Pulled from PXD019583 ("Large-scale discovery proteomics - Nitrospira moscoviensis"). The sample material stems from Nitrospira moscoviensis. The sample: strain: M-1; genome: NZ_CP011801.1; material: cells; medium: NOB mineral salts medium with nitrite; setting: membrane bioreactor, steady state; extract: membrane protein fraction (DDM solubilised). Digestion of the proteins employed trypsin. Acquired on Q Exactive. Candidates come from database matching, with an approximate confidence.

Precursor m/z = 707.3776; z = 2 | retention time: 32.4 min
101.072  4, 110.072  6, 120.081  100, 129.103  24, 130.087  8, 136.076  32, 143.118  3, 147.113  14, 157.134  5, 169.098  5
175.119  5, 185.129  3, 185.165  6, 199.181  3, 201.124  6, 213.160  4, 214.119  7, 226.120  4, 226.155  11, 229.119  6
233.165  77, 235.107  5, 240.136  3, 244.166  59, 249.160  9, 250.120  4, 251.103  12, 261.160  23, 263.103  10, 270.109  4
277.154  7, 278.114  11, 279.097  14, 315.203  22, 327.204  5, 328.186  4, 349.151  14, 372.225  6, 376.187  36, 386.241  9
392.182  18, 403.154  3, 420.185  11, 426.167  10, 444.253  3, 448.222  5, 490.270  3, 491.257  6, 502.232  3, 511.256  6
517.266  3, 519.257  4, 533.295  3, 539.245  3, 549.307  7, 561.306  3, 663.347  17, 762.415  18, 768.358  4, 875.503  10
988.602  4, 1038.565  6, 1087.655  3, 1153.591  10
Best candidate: LFDYLVNYAAPK (0.99)
PTMs: none | Chemical formula: C69H100N14O18 | Monoisotopic mass: 1412.7340 Da | Backbone bonds with an ion: 10 of 11 | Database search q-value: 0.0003 | From protein: ATP citrate lyase, alpha subunit (aclA, A0A0K2G940) | Neutral mass: 1412.741 Da | Order not shown by the fragments: L1-F2
Fragment ions:
F immonium 120.08
y1-H2O 129.10
y1-NH3 130.09
Y immonium 136.08
y1 147.11
internal AP 169.10
internal LV-CO 185.17
internal LV 213.16
internal VN 214.12
y2-H2O 226.16
a2 233.17
internal YA 235.11
internal AAP 240.14
y2 244.17
internal YL-CO 249.16
internal NY-CO 250.12
internal DY-CO 251.10
b2 261.16
internal FD 263.10
internal YL 277.15
internal NY 278.11
internal DY 279.10
y3 315.20
internal LVN 327.20
internal NYA 349.15
b3 376.19
y4 386.24
internal DYL 392.18
internal FDY 426.17
internal VNYA 448.22
internal YLVN 490.27
y5 549.31
y6 663.35
y7 762.42
y8 875.50
y9 1038.57
y10 1153.59